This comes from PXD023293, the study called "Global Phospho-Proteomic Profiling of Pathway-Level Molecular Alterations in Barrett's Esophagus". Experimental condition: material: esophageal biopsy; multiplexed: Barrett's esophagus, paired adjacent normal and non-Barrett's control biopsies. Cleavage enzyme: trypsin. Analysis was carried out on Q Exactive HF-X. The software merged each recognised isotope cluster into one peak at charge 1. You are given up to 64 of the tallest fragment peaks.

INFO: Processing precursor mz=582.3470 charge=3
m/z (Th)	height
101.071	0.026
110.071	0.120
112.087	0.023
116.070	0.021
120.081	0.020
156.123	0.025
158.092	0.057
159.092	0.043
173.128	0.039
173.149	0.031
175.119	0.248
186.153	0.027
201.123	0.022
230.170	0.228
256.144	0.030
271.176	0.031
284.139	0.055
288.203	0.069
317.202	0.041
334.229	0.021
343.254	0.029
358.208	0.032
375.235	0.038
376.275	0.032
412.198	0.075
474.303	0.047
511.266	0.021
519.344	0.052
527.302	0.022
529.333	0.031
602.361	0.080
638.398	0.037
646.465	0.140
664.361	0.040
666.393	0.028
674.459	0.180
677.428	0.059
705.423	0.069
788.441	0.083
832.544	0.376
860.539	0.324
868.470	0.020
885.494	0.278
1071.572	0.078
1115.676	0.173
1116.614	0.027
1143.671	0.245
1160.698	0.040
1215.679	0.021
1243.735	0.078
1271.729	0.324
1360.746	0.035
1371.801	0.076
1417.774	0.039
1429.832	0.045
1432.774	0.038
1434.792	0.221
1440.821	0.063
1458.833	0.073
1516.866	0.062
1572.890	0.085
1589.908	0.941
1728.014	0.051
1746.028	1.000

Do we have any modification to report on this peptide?
Yes, the following: a TMT 6/10/11-plex tag on the N-terminus and a TMT 6/10/11-plex tag on K2.

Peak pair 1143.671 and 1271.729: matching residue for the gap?
The gap amounts to 128.058; the matching residue is glutamine (Q) at residue mass 128.059.

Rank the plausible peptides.
[TMT6plex]-SK[TMT6plex]WPWQVSLR
Match confidence: secure

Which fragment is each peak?
* 101.071 = imm. Q
* 112.087 = imm. R-NH3
* 158.092 = y1-NH3+
* 159.092 = imm. W
* 173.128 = SL-CO internal
* 175.119 = y1+
* 201.123 = SL internal
* 230.170 = whole tag
* 256.144 = WP-CO internal
* 271.176 = y2-NH3+
* 284.139 = WP internal
* 288.203 = y2+
* 317.202 = b1+
* 358.208 = y3-NH3+
* 375.235 = y3+
* 412.198 = PWQ internal
* 474.303 = y4+
* 511.266 = PWQV internal
* 602.361 = y5+
* 646.465 = a2+
* 674.459 = b2+
* 788.441 = y6+
* 832.544 = a3+
* 860.539 = b3+
* 868.470 = y7-NH3+
* 885.494 = y7+
* 1071.572 = y8+
* 1115.676 = a5+
* 1143.671 = b5+
* 1243.735 = a6+
* 1271.729 = b6+